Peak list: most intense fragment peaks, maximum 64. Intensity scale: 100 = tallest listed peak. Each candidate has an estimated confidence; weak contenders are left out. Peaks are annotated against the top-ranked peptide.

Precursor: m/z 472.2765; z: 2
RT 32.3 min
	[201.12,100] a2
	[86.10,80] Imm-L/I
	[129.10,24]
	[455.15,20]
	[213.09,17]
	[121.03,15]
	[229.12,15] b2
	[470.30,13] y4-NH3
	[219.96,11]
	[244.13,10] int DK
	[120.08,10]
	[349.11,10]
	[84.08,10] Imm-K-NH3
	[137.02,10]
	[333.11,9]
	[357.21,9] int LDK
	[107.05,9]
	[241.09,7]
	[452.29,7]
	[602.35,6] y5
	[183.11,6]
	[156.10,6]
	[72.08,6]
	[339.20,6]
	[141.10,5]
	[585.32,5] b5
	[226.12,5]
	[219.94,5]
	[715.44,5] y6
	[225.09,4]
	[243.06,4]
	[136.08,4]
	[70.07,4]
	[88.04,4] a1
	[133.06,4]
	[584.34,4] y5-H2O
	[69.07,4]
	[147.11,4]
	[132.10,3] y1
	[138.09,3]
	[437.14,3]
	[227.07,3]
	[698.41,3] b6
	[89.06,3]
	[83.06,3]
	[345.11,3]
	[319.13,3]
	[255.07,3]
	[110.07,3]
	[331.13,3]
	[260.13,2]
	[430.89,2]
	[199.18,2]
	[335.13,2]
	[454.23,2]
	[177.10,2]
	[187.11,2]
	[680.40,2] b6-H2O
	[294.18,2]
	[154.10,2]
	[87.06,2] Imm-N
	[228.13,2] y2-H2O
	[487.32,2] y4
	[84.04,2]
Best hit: DILDKLNI
Estimated confidence: fairly high, 90%
Modified residues: none | Molecular formula: C42H74N10O14 | Bond coverage: 6 of 7 | Protein: Cerevisin (PRB1, P09232) | Neutral mass: 942.538 Da | Termini: one end was not made by the enzyme | Stretches of unproven order: D1-I2

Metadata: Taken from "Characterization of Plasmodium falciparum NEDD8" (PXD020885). Taxon: Saccharomyces cerevisiae. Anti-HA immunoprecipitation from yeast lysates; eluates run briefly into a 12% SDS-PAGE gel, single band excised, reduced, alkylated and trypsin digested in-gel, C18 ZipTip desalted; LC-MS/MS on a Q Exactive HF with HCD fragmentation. Sample conditions: strain: BY4741; material: anti-HA immunoprecipitate of cell lysate; genotype: rub1 deletion expressing HA-tagged yeast Rub1; treatment: anti-HA immunoprecipitation; medium: YPD; extract: in-gel tryptic digest. The protease here was trypsin. Which instrument and fragmentation? Q Exactive HF and HCD.